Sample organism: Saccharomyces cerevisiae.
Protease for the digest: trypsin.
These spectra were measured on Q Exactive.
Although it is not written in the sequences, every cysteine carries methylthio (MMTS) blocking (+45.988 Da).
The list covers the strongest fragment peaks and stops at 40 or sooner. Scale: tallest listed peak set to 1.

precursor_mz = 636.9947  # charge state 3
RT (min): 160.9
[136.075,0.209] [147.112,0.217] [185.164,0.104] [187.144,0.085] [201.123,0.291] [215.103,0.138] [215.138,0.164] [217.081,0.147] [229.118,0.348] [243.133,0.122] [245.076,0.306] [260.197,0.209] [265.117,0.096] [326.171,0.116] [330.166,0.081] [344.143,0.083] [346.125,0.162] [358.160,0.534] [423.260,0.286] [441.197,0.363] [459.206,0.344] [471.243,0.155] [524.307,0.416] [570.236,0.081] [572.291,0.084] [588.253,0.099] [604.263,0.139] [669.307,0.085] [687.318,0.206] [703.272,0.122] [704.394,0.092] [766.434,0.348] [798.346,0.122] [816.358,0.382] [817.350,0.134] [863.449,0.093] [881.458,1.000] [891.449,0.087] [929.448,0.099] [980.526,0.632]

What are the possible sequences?
1. VEEITDEIVDELTYLK (0.99)

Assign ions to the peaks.
y1 (147.112), y2 (260.197), y3 (423.260), y4 (524.307), y6 (766.434), y7 (881.458), y8 (980.526), b2 (229.118), b3 (358.160), b4 (471.243), b5 (572.291), b6 (687.318), b7 (816.358), b8 (929.448), y7-H2O (863.449), b6-H2O (669.307), b7-H2O (798.346), a2 (201.123), a3 (330.166), internal IT-CO (187.144), internal VD (215.103), internal IT (215.138), internal TD (217.081), internal EI (243.133), internal DE (245.076), internal TY (265.117), internal VDE (344.143), internal TDE (346.125), internal EITD (459.206), Y immonium (136.075)

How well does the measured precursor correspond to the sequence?
Error in ppm: +0.4 (calculated m/z 636.9945).

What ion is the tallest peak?
The signal at m/z 881.458 corresponds to y7, namely the last 7 residues (DELTYLK), charge 1+.